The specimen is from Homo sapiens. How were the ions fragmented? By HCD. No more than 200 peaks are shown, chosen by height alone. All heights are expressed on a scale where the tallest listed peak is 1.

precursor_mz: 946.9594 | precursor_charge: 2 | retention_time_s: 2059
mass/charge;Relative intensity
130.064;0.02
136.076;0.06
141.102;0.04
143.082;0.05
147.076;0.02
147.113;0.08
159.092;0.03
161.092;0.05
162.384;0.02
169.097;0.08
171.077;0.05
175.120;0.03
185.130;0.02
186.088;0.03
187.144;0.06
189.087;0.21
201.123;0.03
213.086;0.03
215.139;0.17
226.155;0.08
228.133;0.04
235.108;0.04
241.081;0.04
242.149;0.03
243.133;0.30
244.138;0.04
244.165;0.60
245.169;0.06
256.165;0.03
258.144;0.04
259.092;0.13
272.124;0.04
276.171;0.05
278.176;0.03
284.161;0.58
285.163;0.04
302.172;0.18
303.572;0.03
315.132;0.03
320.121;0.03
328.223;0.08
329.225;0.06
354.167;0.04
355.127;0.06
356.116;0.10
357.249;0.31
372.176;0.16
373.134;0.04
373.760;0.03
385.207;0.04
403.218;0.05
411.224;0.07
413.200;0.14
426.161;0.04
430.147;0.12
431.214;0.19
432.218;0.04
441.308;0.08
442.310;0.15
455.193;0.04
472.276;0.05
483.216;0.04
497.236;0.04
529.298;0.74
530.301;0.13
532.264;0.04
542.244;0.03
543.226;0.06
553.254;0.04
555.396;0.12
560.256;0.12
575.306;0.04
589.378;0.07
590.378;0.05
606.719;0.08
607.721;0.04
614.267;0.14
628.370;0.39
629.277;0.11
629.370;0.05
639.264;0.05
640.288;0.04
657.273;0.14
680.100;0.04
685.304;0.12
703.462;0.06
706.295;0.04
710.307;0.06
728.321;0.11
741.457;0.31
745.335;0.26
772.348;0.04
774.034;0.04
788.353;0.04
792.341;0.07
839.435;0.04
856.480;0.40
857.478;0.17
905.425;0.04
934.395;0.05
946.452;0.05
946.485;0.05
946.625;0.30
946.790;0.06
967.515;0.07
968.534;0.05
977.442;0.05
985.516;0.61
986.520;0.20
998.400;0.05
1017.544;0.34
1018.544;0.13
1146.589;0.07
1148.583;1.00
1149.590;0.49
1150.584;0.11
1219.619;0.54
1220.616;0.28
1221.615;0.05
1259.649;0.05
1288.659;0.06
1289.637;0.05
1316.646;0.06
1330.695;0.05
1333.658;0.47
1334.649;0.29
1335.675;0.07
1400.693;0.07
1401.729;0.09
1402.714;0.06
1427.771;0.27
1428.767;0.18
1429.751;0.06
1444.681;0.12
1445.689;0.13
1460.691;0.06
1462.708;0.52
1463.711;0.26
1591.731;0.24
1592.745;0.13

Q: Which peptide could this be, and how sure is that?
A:
- STLEENAYEDIVGDLPK (very high, 99%)

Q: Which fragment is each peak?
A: 136.076: imm(Y) | 147.113: y1 | 161.092: a2 | 171.077: b2-H2O | 186.088: internal NA | 187.144: internal TL-CO | 189.087: b2 | 215.139: internal TL | 226.155: y2-H2O | 235.108: internal AY | 241.081: internal EE-H2O | 243.133: internal LE | 244.138: internal LE M+1 | 244.165: y2 | 245.169: y2 M+1 | 259.092: internal EE | 272.124: internal VGD | 284.161: b3-H2O | 285.163: b3-H2O M+1 | 302.172: b3 | 315.132: internal ENA | 354.167: internal LEE-H2O | 355.127: internal EEN-H2O | 357.249: y3 | 372.176: internal LEE | 373.134: internal EEN | 385.207: internal DIVG | 403.218: a4 | 413.200: b4-H2O | 431.214: b4 | 432.218: b4 M+1 | 472.276: y4 | 529.298: y5 | 530.301: y5 M+1 | 532.264: a5 | 542.244: b5-H2O | 560.256: b5 | 628.370: y6 | 629.370: y6 M+1 | 657.273: b6-NH3 | 741.457: y7 | 745.335: b7 | 856.480: y8 | 857.478: y8 M+1 | 967.515: y9-H2O | 985.516: y9 | 986.520: y9 M+1 | 1148.583: y10 | 1149.590: y10 M+1 | 1150.584: y10 M+2 | 1219.619: y11 | 1220.616: y11 M+1 | 1221.615: y11 M+2 | 1316.646: y12-NH3 | 1333.658: y12 | 1445.689: y13-NH3 | 1462.708: y13 | 1463.711: y13 M+1

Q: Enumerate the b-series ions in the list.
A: b2, b3, b4, b5 and b7.

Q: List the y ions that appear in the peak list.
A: y1, y2, y3, y4, y5, y6, y7, y8, y9, y10, y11, y12 and y13.